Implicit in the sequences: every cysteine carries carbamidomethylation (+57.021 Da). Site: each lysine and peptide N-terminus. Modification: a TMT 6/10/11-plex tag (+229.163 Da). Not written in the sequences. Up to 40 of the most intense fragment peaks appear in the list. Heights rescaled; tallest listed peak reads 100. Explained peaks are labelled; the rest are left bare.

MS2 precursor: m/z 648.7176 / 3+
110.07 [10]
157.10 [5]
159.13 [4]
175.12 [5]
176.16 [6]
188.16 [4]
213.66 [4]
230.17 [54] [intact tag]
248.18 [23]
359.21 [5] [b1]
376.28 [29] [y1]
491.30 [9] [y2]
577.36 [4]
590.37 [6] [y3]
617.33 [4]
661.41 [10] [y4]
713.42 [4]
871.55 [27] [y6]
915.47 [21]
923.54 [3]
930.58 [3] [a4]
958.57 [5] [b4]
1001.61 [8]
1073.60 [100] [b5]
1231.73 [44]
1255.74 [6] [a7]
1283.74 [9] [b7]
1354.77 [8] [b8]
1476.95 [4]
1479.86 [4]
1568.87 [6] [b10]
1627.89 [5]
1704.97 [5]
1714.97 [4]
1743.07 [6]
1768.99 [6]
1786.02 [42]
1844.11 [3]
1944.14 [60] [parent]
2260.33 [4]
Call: ENQKDPLAVDK, probability 99%
Mass error: +0.7 ppm; Explained intensity: 59%; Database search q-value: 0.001; Source protein: Protein S100-A10 (S100A10, P60903); Protein positions: 44-54; Precursor neutral mass: 1943.131 Da; Order not shown by the fragments: N2-K4, P6-L7

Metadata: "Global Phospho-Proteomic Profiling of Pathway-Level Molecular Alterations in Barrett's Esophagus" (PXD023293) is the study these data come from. Organism: Homo sapiens. Recorded for this sample: material: esophageal biopsy; multiplexed: Barrett's esophagus, paired adjacent normal and non-Barrett's control biopsies. Proteolysis was carried out with trypsin. Tandem mass spectra were obtained on Q Exactive HF-X. These are deconvoluted peaks, so an ion of higher charge, the precursor included, can appear at its 1+ m/z.